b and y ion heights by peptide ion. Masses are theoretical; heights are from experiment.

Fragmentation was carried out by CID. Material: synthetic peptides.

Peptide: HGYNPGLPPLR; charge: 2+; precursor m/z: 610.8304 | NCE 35
482.309:100 y4
749.467:91 y7
739.352:63 b7
863.510:47 y8
1026.573:42 y9
472.194:39 b4
1083.595:39 y10
195.088:17 b2
358.151:14 b3
652.414:9 y6
385.256:7 y3
1046.542:6 b10
595.393:5 y5
626.268:3 b6
569.247:3 b5
375.237:3 y7++
836.405:2 b8
175.119:1 y1
432.259:1 y8++
288.203:1 y2
467.233:1 b9++
418.706:1 b8++
285.127:1 b5++
933.458:1 b9
542.301:1 y10++
298.200:1 y5++
370.180:1 b7++

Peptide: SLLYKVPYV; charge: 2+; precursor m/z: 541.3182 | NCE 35
482.779:100 b8++
441.260:82 y7++
768.429:69 y6
881.513:69 y7
314.207:29 b3
201.123:28 b2
378.202:27 y3
477.271:26 y4
605.366:23 y5
704.434:21 b6
964.550:16 b8
497.802:16 y8++
281.150:7 y2
401.247:3 b7++
352.721:2 b6++
303.186:2 y5++
801.487:1 b7

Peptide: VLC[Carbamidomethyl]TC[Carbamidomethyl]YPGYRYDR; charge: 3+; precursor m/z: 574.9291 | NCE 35
755.814:100 y11++
675.798:30 y10++
625.275:9 y9++
545.259:6 y8++
213.160:6 b2
812.356:5 y12++
373.190:5 b3
463.728:4 y7++
474.238:1 b4
774.834:1 b12++
634.269:1 b5
797.332:1 b6
175.119:1 y1
415.201:1 y6++
453.209:1 y3
717.321:1 b11++
386.690:1 y5++
894.385:1 b7
305.159:1 y4++
772.374:1 y5
609.310:1 y4
290.146:1 y2
951.406:1 b8
227.108:1 y3++
829.395:1 y6
926.448:1 y7
1114.470:1 b9